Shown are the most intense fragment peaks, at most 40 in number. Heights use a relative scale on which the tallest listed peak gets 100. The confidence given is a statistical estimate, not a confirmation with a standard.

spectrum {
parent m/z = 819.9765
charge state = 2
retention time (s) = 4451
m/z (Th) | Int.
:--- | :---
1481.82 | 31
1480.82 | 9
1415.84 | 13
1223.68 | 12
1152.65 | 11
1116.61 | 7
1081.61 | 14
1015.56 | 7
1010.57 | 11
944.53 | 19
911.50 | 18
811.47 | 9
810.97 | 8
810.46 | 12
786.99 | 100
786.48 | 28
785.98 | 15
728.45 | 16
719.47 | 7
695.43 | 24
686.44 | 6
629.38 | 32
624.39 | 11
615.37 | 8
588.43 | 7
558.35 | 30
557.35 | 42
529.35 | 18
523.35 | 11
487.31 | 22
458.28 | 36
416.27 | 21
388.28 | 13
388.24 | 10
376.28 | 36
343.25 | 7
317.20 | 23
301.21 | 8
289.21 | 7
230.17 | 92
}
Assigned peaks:
m/z 376.28: y1+
m/z 523.35: y2+
m/z 624.39: y3+
m/z 695.43: y4+
m/z 810.46: y5+
m/z 911.50: y6+
m/z 1010.57: y7+
m/z 1081.61: y8+
m/z 1152.65: y9+
m/z 1223.68: y10+
m/z 317.20: b1+
m/z 416.27: b2+
m/z 487.31: b3+
m/z 558.35: b4+
m/z 629.38: b5+
m/z 728.45: b6+
m/z 944.53: b8+
m/z 1015.56: b9+
m/z 1116.61: b10+
m/z 289.21: a1+
m/z 388.28: a2+
m/z 810.97: p-H2O++
m/z 811.47: p-NH3++
m/z 230.17: whole tag
Interpretation: (tmt)-SVAAAVTDATFK(tmt) - 0.99
Theoretical neutral mass: 1637.9394 Da | Precursor mass error: -0.6 ppm | Share of listed intensity explained: 58% | Bond coverage: 11 of 11 | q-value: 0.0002 | Protein's organism: Synechococcus elongatus | Precursor neutral mass: 1637.938 Da

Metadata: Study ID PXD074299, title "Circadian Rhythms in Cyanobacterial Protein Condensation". Sampled organism(s): Synechococcus elongatus PCC 7942 = FACHB-805. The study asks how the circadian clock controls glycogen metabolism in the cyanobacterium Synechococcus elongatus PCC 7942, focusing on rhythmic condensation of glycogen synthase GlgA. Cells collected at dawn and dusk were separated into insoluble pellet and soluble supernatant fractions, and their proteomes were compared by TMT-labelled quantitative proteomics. Conditions of this sample: strain: PCC 7942; time: dusk; extract: insoluble pellet fraction. Digestion of the proteins employed trypsin. Instrument used: Orbitrap Fusion Lumos. Fragmentation used: HCD.